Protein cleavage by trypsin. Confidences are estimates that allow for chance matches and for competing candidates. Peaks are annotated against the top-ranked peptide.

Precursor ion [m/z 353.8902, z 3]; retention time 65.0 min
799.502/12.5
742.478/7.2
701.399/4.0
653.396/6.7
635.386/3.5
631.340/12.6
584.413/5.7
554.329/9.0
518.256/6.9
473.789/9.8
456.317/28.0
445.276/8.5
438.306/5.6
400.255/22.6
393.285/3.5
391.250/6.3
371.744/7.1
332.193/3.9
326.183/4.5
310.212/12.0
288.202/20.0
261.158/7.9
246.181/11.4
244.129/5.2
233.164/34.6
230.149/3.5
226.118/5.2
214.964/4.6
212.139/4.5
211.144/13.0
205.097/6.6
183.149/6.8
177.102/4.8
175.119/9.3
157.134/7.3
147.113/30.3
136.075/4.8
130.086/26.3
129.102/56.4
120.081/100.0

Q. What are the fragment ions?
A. 147.11: y1 +K; 246.18: y2 +V; 456.32: y4 +PL; 584.41: y5 +K; 742.48: y7 +GT; 371.74: y7(2+); 799.50: y8 +G; 400.26: y8(2+); 473.79: y9(2+) +F; 261.16: b2 +LF; 701.40: b7; 129.10: y1-H2O; 130.09: y1-NH3; 438.31: y4-H2O; 391.25: y8-H2O(2+); 233.16: a2; 177.10: int. FG-CO; 183.15: int. PL-CO; 205.10: int. FG; 211.14: int. PL; 212.14: int. TK-H2O; 230.15: int. TK; 310.21: int. PLV; 120.08: immonium F

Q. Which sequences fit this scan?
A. LFGGTKPLVK (0.99)

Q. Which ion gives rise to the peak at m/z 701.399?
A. The signal at m/z 701.399 is annotated b7: the first 7 residues (LFGGTKP), charge 1+.

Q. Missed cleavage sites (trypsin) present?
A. None.